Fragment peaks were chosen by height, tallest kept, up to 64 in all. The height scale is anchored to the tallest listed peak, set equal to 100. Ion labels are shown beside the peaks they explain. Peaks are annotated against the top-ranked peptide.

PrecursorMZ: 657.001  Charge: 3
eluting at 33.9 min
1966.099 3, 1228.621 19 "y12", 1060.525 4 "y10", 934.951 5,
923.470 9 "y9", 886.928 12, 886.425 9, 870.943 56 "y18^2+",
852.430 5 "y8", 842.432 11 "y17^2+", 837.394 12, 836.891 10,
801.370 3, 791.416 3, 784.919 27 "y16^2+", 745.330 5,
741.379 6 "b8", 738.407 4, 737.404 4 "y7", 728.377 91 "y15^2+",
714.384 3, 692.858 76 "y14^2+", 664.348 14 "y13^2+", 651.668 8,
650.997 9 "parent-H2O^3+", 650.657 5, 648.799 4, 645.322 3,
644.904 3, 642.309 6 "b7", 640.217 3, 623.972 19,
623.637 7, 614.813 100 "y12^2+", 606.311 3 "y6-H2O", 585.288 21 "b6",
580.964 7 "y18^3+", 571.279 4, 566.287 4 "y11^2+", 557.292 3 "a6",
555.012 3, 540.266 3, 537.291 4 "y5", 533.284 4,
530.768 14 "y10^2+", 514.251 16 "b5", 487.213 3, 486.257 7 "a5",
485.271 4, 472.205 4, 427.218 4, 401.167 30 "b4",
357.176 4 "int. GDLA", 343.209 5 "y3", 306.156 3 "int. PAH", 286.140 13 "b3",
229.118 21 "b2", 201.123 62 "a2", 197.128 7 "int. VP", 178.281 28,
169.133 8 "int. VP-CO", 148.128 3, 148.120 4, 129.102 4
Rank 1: DLGDLAGVPAHADISGHPAR [very high]
Mods: none | Elemental formula: C84H133N27O28 | Theoretical neutral mass: 1967.9813 Da | Intensity explained: 78% | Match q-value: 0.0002 | Protein: ATP-dependent helicase/nuclease subunit A (addA, P23478) | Residues: 929-948 | Organism: Bacillus subtilis | Observed mass: 1967.981 Da

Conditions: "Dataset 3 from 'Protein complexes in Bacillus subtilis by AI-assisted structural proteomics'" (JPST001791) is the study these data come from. This sample is of Bacillus subtilis subsp. subtilis str. 168 origin. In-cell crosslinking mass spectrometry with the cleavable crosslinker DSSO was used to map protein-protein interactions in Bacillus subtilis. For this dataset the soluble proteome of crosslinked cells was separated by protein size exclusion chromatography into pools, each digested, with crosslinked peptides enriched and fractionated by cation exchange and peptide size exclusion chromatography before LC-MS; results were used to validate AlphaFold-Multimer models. Proteins were proteolysed with trypsin. Spectra from Orbitrap Fusion Lumos.